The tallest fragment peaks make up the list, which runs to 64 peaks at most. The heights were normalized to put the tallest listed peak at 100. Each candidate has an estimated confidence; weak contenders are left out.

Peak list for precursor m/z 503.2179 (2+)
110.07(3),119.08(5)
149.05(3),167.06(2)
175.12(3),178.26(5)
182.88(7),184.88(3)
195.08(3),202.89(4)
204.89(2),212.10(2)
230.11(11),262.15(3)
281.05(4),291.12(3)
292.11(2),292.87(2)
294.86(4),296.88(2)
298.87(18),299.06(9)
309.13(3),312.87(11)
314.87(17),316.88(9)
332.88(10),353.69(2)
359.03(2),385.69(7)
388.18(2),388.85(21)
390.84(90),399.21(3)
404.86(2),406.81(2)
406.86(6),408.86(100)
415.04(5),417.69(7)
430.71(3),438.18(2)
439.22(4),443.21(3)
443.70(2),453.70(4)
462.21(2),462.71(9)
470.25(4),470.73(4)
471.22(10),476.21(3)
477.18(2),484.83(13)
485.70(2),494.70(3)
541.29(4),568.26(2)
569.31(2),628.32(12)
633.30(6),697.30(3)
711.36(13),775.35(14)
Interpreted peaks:
* 175.12 = y1+ +R
* 568.26 = y4+ +VM[+15.9949]M[+15.9949]
* 697.30 = y5+ +E
* 417.69 = y6++ +H
* 309.13 = b3+ +GNH
* 438.18 = b4+ +E
* 633.30 = y5-CH4SO+
* 385.69 = y6-CH4SO++
* 291.12 = b3-H2O+
* 292.11 = b3-NH3+
* 471.22 = p-CH4SO++
* 494.70 = p-NH3++
* 110.07 = immonium H
Peptide candidates:
1. GNHEVM[+15.9949]M[+15.9949]R (0.90)
Modifications: oxidation on M6 and oxidation on M7
Molecular formula: C38H64N14O14S2
Mass error: +4.4 ppm
Bonds covered: 4 of 7
Protein: Aconitate hydratase (acnA, Q2K397)
Precursor neutral mass: 1004.421 Da
Residues the ladder does not order: G1-N2, V5-M7

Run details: Organism of origin: Rhizobium etli CFN 42. Sample details: strain: CFN42; material: bacteroids from root nodules; setting: symbiosis with Phaseolus vulgaris; time: 18 days post-inoculation. Proteins were cut into peptides with trypsin. Instrument: LTQ; fragmentation: HCD.